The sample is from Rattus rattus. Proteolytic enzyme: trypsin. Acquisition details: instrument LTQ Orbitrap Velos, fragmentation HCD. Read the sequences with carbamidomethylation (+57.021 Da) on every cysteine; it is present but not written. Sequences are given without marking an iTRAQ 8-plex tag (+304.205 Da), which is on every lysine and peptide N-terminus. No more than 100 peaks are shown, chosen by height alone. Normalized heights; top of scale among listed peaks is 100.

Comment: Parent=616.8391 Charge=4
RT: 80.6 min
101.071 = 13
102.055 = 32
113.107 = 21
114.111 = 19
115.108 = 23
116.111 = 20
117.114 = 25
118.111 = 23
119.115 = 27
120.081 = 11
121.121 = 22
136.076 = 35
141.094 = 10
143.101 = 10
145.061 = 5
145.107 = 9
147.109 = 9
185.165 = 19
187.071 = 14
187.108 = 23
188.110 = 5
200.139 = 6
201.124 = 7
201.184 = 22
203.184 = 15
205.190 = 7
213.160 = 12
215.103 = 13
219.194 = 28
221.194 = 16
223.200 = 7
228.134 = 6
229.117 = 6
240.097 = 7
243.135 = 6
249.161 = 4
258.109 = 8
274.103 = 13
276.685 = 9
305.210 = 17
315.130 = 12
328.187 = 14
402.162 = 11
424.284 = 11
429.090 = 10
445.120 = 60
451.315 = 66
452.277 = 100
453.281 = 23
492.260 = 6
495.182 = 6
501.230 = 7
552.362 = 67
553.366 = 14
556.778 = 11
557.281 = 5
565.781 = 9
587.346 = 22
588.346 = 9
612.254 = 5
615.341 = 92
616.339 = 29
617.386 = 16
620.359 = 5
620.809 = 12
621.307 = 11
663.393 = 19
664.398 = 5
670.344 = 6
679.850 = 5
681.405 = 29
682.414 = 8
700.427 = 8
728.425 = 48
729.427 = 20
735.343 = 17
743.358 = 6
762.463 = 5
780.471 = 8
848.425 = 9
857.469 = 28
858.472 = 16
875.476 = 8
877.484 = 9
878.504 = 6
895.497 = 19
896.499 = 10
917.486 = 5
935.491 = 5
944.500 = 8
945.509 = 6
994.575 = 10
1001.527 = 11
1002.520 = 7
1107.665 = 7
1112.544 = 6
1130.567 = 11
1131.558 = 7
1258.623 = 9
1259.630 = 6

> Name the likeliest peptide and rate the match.
FYLESGEQVLVDVETK
ID confidence: firm, 99%

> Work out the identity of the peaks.
451.315: y1 | 552.362: y2 | 276.685: y2(2+) | 681.405: y3 | 780.471: y4 | 895.497: y5 | 994.575: y6 | 1107.665: y7 | 452.277: b1 | 728.425: b3 | 857.469: b4 | 944.500: b5 | 1001.527: b6 | 1130.567: b7 | 1258.623: b8 | 663.393: y3-H2O | 762.463: y4-H2O | 877.484: y5-H2O | 1112.544: b7-H2O | 424.284: a1 | 587.346: a2 | 700.427: a3 | 145.061: internal SG | 185.165: internal VL-CO | 187.071: internal GE | 187.108: internal VD-CO | 200.139: internal QV-CO | 201.124: internal VE-CO | 213.160: internal VL | 215.103: internal VD | 228.134: internal QV | 229.117: internal VE | 240.097: internal EQ-H2O | 243.135: internal LE | 258.109: internal EQ | 274.103: internal ESG | 315.130: internal GEQ | 328.187: internal LVD | 402.162: internal SGEQ | 101.071: imm Q | 102.055: imm E | 136.076: imm Y | 305.210: tag ion | 113.107: tag reporter | 114.111: tag reporter | 115.108: tag reporter | 116.111: tag reporter | 117.114: tag reporter | 118.111: tag reporter | 119.115: tag reporter | 121.121: tag reporter | 188.110: internal VD-CO M+1 | 453.281: b1 M+1 | 553.366: y2 M+1 | 588.346: a2 M+1 | 664.398: y3-H2O M+1 | 682.414: y3 M+1 | 729.427: b3 M+1 | 858.472: b4 M+1 | 896.499: y5 M+1 | 945.509: b5 M+1 | 1002.520: b6 M+1 | 1131.558: b7 M+1 | 1259.630: b8 M+1